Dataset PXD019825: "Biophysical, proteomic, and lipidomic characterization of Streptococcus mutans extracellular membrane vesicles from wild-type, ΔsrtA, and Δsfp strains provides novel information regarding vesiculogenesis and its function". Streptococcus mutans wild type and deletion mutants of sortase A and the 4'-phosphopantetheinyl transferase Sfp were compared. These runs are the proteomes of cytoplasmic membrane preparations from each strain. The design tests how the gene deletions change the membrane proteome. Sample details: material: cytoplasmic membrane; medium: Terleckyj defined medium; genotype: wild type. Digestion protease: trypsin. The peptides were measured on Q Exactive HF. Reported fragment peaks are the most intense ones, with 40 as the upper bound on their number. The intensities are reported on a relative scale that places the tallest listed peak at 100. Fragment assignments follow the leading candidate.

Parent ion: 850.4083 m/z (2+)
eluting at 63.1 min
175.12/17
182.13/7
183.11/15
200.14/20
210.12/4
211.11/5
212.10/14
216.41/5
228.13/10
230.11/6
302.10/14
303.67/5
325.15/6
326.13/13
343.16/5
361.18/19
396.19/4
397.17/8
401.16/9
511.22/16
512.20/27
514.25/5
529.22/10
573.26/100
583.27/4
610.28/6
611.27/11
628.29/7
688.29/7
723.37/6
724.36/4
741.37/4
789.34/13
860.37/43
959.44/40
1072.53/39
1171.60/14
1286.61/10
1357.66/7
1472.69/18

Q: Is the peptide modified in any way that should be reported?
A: None to report.

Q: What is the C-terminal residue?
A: That is arginine (R).

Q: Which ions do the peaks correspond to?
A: 175.12: y1 +R, 361.18: y3 +AD, 573.26: y5 +PD, 688.29: y6 +D, 789.34: y7 +T, 860.37: y8 +A, 959.44: y9 +V, 1072.53: y10 +L, 1171.60: y11 +V, 1286.61: y12 +D, 1357.66: y13 +A, 1472.69: y14 +D, 228.13: b2 +QV, 343.16: b3 +D, 529.22: b5 +AD, 628.29: b6 +V, 741.37: b7 +L, 210.12: b2-H2O, 211.11: b2-NH3, 325.15: b3-H2O, 326.13: b3-NH3, 396.19: b4-H2O, 397.17: b4-NH3, 511.22: b5-H2O, 512.20: b5-NH3, 610.28: b6-H2O, 611.27: b6-NH3, 723.37: b7-H2O, 724.36: b7-NH3, 200.14: a2, 302.10: int(DAD), 401.16: int(VDAD)

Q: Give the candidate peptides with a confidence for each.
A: QVDADVLVATDPDADR [99%]

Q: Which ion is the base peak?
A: The identity of the m/z 573.26 peak is y5: the last 5 residues (PDADR), charge 1+.